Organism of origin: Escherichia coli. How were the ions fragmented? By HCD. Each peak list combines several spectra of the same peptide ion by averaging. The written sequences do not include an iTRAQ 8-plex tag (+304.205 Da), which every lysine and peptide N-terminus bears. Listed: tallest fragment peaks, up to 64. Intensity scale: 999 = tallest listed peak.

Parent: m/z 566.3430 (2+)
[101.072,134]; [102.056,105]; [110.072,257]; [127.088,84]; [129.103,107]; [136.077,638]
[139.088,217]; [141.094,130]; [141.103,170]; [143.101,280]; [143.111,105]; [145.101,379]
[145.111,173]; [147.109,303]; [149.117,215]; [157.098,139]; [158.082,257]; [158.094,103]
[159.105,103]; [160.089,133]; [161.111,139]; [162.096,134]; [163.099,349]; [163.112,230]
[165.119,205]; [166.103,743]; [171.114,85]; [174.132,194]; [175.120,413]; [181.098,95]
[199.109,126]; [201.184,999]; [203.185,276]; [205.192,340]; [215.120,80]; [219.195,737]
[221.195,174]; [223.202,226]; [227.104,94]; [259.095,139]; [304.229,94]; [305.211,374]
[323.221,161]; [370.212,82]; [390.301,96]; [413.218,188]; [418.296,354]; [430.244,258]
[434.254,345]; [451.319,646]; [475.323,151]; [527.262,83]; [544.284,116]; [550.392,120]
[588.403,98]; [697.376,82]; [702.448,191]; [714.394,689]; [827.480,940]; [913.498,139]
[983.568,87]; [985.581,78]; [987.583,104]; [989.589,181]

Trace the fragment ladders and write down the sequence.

With a charge of 2+, the precursor at m/z 566.3430 amounts to 1130.671 Da as a neutral molecule.

y series, C-terminal residue first, counted from water plus a proton (19.018):
y1 175.120: +156.102 = R
y(n) 430.244: +255.124 = an unresolved gap
y(n) 544.284: +114.040 = N
y(n) 714.394: +170.110 = a gap that could be A + V, or G + L/I
How far from the last y ion to MH+? 417.28 = L/I with the terminal +304.21

b ions read from the N-terminal end; the starting point is a proton (1.007):
b1 418.296: +417.289 = L/I with the terminal +304.21
b2 475.323: +57.027 = G
b3 588.403: +113.080 = L/I
b4 702.448: +114.045 = N

From these steps alone: LGLN<gap 255.124>R. Read L as L or I.

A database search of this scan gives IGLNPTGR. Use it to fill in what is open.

- PTG: calculated 255.122, observed 255.124
Its calculated mass is 1130.671 Da, and the precursor gives 1130.671.

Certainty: 0.99
What each peak is:
175.120  y1
430.244  y4
544.284  y5
714.394  y7
418.296  b1
475.323  b2
588.403  b3
702.448  b4
158.094  y1-NH3
215.120  y2-NH3
413.218  y4-NH3
527.262  y5-NH3
697.376  y7-NH3
390.301  a1
305.211  intact tag